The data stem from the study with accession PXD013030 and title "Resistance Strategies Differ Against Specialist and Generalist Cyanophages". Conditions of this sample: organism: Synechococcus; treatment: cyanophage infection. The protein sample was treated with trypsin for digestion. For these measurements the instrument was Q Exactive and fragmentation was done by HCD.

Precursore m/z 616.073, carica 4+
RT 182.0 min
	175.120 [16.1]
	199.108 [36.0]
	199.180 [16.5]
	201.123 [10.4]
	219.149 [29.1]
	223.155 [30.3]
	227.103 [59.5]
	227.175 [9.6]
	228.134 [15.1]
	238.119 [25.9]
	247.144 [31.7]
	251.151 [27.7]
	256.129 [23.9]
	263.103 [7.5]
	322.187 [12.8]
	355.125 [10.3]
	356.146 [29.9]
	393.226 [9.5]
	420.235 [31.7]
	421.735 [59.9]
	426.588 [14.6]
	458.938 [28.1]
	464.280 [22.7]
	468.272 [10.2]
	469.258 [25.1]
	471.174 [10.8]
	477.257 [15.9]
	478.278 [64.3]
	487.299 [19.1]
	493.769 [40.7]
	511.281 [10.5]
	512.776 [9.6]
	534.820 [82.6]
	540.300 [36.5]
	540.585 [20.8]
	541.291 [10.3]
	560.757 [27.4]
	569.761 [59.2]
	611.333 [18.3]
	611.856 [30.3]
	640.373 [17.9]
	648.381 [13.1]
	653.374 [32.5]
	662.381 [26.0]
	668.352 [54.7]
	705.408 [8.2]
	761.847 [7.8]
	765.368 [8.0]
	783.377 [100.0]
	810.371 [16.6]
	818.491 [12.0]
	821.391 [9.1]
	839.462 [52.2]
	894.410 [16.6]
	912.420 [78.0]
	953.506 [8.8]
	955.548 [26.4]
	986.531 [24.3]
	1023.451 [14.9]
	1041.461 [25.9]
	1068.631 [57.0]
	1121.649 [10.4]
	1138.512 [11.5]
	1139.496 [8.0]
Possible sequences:
1. HILNLGHGILPGTPEEN(+0.98)GAAFFR - 99%
Mods: deamidation on N17; Calculated mass: 2460.2550 Da; Cleavages seen: 18 of 22; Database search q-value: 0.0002; Precursor neutral mass: 2460.263 Da; Residues whose order the peaks leave open: H1-I2, L3-N4, L5-G6, P11-G12
Identified fragments: [(175.120, "y(1)"), (199.108, "internal TP"), (199.180, "internal IL-CO"), (223.155, "a(2)"), (227.103, "internal PE"), (227.175, "internal IL"), (228.134, "internal LN"), (238.119, "internal PGT-H2O"), (251.151, "b(2)"), (256.129, "internal PGT"), (322.187, "y(2)"), (356.146, "internal PEE"), (393.226, "b(7)^2"), (421.735, "b(8)^2"), (469.258, "y(3)"), (471.174, "internal PEEN(+0.98)"), (478.278, "b(4)"), (534.820, "b(10)^2"), (540.300, "y(4)"), (560.757, "y(10)-H2O^2"), (569.761, "y(10)^2"), (611.333, "y(5)"), (611.856, "b(12)^2"), (648.381, "b(6)"), (653.374, "b(13)-H2O^2"), (662.381, "b(13)^2"), (668.352, "y(6)"), (783.377, "y(7)"), (894.410, "y(8)-H2O"), (912.420, "y(8)"), (955.548, "b(9)"), (1023.451, "y(9)-H2O"), (1041.461, "y(9)"), (1068.631, "b(10)"), (1138.512, "y(10)")]